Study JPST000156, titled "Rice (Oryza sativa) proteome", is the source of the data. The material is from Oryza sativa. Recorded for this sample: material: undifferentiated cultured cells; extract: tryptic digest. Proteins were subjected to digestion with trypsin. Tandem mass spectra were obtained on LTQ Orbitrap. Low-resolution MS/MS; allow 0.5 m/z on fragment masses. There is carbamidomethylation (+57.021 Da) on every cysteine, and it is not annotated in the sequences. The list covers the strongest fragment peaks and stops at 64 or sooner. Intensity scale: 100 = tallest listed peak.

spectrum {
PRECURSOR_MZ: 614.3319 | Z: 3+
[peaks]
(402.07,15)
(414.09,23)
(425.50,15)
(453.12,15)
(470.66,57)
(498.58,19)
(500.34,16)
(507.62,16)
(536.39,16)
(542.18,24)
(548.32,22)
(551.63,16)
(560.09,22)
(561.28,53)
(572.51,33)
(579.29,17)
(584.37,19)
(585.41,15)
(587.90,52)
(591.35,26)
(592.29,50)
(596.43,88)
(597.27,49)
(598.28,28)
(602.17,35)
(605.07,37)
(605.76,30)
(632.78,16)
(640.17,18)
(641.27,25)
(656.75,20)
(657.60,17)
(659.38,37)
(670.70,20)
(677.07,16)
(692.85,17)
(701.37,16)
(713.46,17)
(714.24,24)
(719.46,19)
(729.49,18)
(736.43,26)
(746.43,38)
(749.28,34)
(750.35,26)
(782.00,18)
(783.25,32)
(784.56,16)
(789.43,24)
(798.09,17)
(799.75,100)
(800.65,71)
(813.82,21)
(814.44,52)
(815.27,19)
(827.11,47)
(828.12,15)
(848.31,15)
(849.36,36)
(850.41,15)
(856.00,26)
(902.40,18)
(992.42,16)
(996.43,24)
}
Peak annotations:
| m/z | ion |
|---|---|
| 592.29 | b11 2+ |
| 746.43 | y7 |
| 659.38 | y6 |
| 849.36 | b8 |
| 749.28 | b14 2+ |
| 736.43 | b7 |
| 641.27 | b12 2+ or y6-H2O |
| 996.43 | b9 |
| 548.32 | b10 2+ |
| 992.42 | y9 |
| 425.50 | b8 2+ |
| 850.41 | b8 13C |
Suggested sequence: HVAEADIIFVSVNTPTK
Confidence in the match: 98%
Also possible: n/a
Share of listed intensity explained: 19%; Cleavages seen: 6 of 16; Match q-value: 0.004; Neutral mass: 1839.974 Da; Order not fixed by the main ion series: H1-I7, V12-T14, P15-K17